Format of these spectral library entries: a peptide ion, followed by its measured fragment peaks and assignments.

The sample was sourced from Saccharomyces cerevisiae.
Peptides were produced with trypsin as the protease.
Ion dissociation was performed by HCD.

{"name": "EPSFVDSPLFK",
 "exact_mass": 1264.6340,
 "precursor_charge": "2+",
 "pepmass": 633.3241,
 "masses": [101.07,102.06,120.08,129.10,130.09,147.10,147.11,155.08,161.11,172.11,175.12,181.10,183.11,189.10,201.12,207.11,209.09,217.13,229.12,230.08,235.11,245.13,294.18,296.13,300.12,391.24,397.19,410.83,415.20,504.32,508.23,532.27,559.22,577.32,591.35,659.33,671.31,697.44,706.38,805.45,857.40,952.52,1039.55],
 "heights": [23,16,100,31,14,13,30,21,11,13,16,23,11,17,17,89,30,12,13,12,24,20,39,22,13,61,14,11,51,49,11,12,19,26,33,13,15,24,90,78,15,27,27],
 "annotation": ["","a1","imm(F)","y1-18","y1-17","","y1","","","","","","","","","SF-28 internal","b2-18","","","","SF internal","","y2","b3-18","DSP internal","","","","","y4","","","","","y5","","","","y6","y7","","y8","y9"]}
How sure: 99%

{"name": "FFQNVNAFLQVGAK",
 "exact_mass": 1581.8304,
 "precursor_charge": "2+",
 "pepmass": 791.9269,
 "masses": [101.07,110.07,120.08,129.10,130.09,136.08,147.11,159.09,181.10,193.10,199.18,200.10,201.09,218.11,225.10,227.18,242.15,243.11,257.13,267.15,275.11,275.17,276.14,292.13,295.15,300.17,322.16,345.22,350.15,364.15,367.18,368.23,374.24,381.18,405.21,413.19,413.26,423.21,430.23,461.18,463.24,478.21,502.30,510.24,548.33,550.23,567.26,576.32,578.31,591.30,615.39,635.86,659.36,690.39,691.39,692.40,704.37,762.46,833.49,878.47,947.54,1046.60,1106.61,1160.65],
 "heights": [37,4,53,6,5,22,8,100,5,12,12,19,14,29,5,19,4,8,3,20,4,11,5,30,9,9,23,4,22,8,5,9,8,19,4,3,47,5,10,8,6,16,6,5,8,10,8,14,7,6,7,5,4,4,4,6,5,11,6,8,22,6,4,10],
 "annotation": ["imm(Q)","","imm(F)","y1-18","y1-17","","y1","","","","","","","","","","","","","a2","","y3","","","b2","","","","","","","","y4","","","","","b3","","","","","y5","","","","","","","","y6","","","","","","","y7","y8","","y9","y10","","y11"]}
How sure: 99%

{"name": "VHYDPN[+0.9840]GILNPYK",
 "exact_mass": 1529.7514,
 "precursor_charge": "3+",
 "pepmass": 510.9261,
 "masses": [101.07,110.07,120.08,129.10,130.09,136.08,143.12,147.11,166.06,173.13,175.12,183.11,185.13,187.14,199.11,201.12,212.10,215.14,217.13,220.11,228.13,233.13,233.16,234.14,237.14,244.17,245.13,261.12,261.16,270.11,310.18,311.17,325.19,336.23,348.19,400.20,407.23,416.16,428.23,436.75,449.24,504.24,515.23,521.28,561.29,562.32,609.32,612.28,634.36,661.39,691.33,708.36,745.39,747.43,756.33,775.43,784.33,804.46,821.44,872.47,897.41,909.48,919.49,922.48],
 "heights": [23,28,95,65,34,39,18,66,14,21,14,12,9,12,17,29,31,13,19,15,20,25,24,17,71,12,10,15,9,11,28,15,11,10,9,29,100,19,13,48,24,13,99,40,14,34,17,16,96,28,14,16,15,14,12,44,41,20,20,14,14,17,9,12],
 "annotation": ["","imm(H)","","y1-18","y1-17","imm(Y)","","y1","","","","","","","","","NP internal","","","","LN internal","","","","b2","","","PY internal","","PN[+0.9840]G internal","y2","","LNP internal","","","b3","y3","HYD internal","","","","y4-17","b4","y4","","","","b5","y5","","","","","","a7","","b7","y7","","","b8","","y8",""]}
How sure: 98%

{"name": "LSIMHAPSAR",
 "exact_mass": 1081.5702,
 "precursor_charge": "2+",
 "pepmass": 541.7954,
 "masses": [101.07,102.06,104.05,110.07,111.00,119.83,120.08,129.10,130.09,136.08,137.95,147.11,169.13,173.13,175.12,187.09,201.13,209.10,235.09,243.46,249.12,269.11,283.14,294.18,296.20,319.67,340.14,382.19,385.19,396.22,413.22,430.24,441.74,485.26,501.28,582.32,625.34,638.34,638.46,690.38,769.38,821.43,882.46,969.49,1061.41],
 "heights": [8,6,27,45,6,5,24,30,16,15,6,16,5,18,26,13,19,19,11,5,6,17,17,8,33,32,9,7,23,11,8,65,7,21,70,6,8,100,8,12,54,14,10,13,6],
 "annotation": ["","","imm(M)","imm(H)","","","","","","","","","","a2","y1","","b2","HA internal","","","","MH internal","","","b3-18","y6(2+)","MHA internal","","y7(2+)","","y4-17","y4","y8(2+)","y9(2+)","y5","b5","","y6","","","y7","","y8","y9",""]}
How sure: 99%